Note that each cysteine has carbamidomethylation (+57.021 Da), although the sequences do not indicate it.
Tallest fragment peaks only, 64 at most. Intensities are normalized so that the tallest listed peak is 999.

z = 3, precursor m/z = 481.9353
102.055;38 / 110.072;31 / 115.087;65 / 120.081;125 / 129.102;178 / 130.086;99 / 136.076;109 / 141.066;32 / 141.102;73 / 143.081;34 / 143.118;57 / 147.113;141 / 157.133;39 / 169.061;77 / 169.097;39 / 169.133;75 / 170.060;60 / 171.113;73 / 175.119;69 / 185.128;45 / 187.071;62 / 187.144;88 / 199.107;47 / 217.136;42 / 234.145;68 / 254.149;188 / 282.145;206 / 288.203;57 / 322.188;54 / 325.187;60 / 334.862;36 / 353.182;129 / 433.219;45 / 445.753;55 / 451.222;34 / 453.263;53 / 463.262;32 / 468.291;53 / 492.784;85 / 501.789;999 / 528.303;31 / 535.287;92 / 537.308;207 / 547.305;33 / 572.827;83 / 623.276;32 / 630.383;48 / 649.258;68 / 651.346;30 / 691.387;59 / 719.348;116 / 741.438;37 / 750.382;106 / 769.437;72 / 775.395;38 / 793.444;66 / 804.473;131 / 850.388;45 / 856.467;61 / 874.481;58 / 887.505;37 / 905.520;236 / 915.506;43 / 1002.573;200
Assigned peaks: [(147.113, "y(1) +K"), (234.145, "y(2) +S"), (535.287, "y(5) +PGF"), (691.387, "y(6) +R"), (804.473, "y(7) +I"), (905.520, "y(8) +T"), (453.263, "y(8)++"), (1002.573, "y(9) +P"), (501.789, "y(9)++"), (537.308, "y(10)++ +A"), (572.827, "y(11)++ +A"), (187.071, "b(2) +EG"), (129.102, "y(1)-H2O"), (130.086, "y(1)-NH3"), (887.505, "y(8)-H2O"), (492.784, "y(9)-H2O++"), (528.303, "y(10)-H2O++"), (169.061, "b(2)-H2O"), (282.145, "b(3)-H2O"), (353.182, "b(4)-H2O"), (102.055, "a(1)"), (115.087, "internal AA-CO"), (141.102, "internal AP-CO"), (143.081, "internal AA"), (143.118, "internal GI-CO"), (157.133, "internal IA-CO"), (169.097, "internal AP"), (171.113, "internal GI"), (185.128, "internal IA"), (199.107, "internal PT"), (468.291, "internal PTIR"), (120.081, "imm(F)")]
Assignment: EGIAAPTIRPGFSK (99%)
Monoisotopic mass: 1442.7882 Da; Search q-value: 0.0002; Species: Segatella baroniae; Observed mass: 1442.784 Da; Order taken from the database: E1-G2, P10-F12

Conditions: The sample originates from Segatella baroniae B14. The sample: strain: B14; material: cells; medium: M2-B. Proteins were subjected to digestion with trypsin. Instrument and fragmentation method: Q Exactive HF, HCD.